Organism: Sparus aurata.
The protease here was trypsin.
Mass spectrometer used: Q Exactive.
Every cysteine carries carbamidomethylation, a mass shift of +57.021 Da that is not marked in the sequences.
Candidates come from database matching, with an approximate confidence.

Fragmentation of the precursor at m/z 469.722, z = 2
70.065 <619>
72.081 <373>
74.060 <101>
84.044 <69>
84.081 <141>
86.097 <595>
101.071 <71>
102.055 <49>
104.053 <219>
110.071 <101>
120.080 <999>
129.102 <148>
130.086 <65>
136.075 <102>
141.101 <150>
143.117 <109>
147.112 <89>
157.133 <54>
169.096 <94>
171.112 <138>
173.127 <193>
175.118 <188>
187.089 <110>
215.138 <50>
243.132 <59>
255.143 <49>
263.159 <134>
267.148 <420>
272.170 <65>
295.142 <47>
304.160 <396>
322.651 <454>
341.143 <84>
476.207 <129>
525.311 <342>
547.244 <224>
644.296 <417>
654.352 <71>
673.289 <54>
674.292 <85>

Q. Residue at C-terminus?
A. Arginine [R].

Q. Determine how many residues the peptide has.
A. 8 residues.

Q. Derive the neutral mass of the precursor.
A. 937.429 Da. Working: subtract the proton mass 1.00728 from the m/z, then multiply by 2.

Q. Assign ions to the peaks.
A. 175.12 y1, 304.16 y2, 476.21 y4, 547.24 y5, 644.30 y6, 322.65 y6^2, 295.14 b2, 267.15 a2, 141.10 int. PA-28, 169.10 int. PA, 341.14 int. PAGD, 70.07 immonium P, 84.04 immonium E-18, 102.06 immonium E, 120.08 immonium F

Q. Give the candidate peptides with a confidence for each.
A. FFPAGDER, probability 99%

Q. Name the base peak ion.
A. The identity of the m/z 120.080 peak is immonium F: the immonium ion of phenylalanine.

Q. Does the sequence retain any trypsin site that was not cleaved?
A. Missed cleavages: none.